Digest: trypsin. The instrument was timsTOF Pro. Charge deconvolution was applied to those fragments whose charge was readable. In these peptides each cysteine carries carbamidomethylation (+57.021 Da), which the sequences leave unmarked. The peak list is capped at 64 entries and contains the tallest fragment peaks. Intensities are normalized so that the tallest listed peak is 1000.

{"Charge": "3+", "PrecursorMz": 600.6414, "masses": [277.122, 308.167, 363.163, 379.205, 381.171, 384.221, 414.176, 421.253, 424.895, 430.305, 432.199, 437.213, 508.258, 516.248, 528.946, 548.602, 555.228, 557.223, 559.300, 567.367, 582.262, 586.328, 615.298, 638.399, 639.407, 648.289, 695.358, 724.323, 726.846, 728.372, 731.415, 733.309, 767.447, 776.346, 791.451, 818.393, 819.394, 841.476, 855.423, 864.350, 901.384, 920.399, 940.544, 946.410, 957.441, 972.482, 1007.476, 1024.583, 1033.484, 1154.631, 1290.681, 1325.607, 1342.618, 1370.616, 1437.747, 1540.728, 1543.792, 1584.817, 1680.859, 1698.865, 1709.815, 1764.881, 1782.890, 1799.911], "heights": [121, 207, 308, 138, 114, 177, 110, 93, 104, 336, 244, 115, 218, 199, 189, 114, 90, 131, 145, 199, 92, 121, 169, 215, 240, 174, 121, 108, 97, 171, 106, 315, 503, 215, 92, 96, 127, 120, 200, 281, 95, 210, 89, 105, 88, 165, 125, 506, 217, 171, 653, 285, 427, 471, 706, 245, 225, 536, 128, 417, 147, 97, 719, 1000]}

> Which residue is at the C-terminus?
K, lysine.

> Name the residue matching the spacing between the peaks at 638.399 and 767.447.
The separation is 129.048, consistent with glutamate (E) at residue mass 129.043.

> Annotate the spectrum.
{"y(4)": 430.305, "y(5)": 567.367, "y(6)": 638.399, "y(7)": 767.447, "y(7)²⁺": 384.221, "y(10)": 1024.583, "y(12)": 1290.681, "y(13)": 1437.747, "y(14)": 1584.817, "y(14)³⁺": 528.946, "y(15)": 1698.865, "b(3)": 363.163, "b(6)": 776.346, "b(8)": 920.399, "b(9)": 1033.484, "b(12)": 1370.616, "b(14)": 1540.728, "y(15)-H2O": 1680.859, "b(15)-H2O²⁺": 818.393, "a(12)": 1342.618, "p": 1799.911, "int(FHE)": 414.176, "int(EAHV)": 437.213}

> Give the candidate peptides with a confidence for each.
TNFFHESGLEAHVALK (99%)